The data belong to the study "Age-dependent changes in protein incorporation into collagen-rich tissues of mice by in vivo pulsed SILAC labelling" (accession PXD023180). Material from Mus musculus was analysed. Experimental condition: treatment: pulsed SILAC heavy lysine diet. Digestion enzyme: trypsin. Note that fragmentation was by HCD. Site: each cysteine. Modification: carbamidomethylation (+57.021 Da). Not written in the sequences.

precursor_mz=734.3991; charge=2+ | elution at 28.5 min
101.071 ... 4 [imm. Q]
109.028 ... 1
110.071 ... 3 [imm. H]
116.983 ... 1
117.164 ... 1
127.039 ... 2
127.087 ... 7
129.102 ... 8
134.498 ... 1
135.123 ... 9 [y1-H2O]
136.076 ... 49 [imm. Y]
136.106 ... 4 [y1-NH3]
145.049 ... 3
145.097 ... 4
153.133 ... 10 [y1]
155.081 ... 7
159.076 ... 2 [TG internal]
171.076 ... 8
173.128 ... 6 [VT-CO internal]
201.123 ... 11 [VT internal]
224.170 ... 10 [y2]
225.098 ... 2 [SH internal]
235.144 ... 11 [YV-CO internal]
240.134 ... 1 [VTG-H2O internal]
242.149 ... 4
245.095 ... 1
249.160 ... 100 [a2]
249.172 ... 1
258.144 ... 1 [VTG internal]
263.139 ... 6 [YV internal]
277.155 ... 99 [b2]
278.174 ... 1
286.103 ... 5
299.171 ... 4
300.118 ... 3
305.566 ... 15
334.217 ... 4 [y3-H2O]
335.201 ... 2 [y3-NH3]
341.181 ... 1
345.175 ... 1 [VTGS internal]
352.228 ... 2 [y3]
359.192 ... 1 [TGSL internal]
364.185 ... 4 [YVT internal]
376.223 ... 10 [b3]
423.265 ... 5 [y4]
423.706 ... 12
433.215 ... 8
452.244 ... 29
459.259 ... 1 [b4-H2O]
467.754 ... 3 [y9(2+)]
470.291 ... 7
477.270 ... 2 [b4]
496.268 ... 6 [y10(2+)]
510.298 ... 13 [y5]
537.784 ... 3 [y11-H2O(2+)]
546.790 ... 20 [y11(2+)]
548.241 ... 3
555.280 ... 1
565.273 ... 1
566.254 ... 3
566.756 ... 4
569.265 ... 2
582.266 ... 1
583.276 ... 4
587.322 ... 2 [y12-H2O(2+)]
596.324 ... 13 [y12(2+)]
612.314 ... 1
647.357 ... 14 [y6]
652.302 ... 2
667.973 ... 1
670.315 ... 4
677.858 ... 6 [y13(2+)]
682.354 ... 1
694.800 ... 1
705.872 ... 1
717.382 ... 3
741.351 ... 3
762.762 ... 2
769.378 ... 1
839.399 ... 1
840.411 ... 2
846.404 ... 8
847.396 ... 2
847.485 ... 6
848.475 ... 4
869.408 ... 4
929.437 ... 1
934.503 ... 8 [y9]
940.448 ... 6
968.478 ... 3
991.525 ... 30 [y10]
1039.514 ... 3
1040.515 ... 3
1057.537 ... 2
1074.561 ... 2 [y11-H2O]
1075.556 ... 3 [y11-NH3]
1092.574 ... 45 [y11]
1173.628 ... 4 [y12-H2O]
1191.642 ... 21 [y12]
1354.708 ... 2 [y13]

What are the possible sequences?
IYVTGSLSHSAQAK(+6)
Estimated confidence: 99%

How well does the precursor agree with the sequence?
The expected m/z is 734.3985, making the error +0.8 ppm.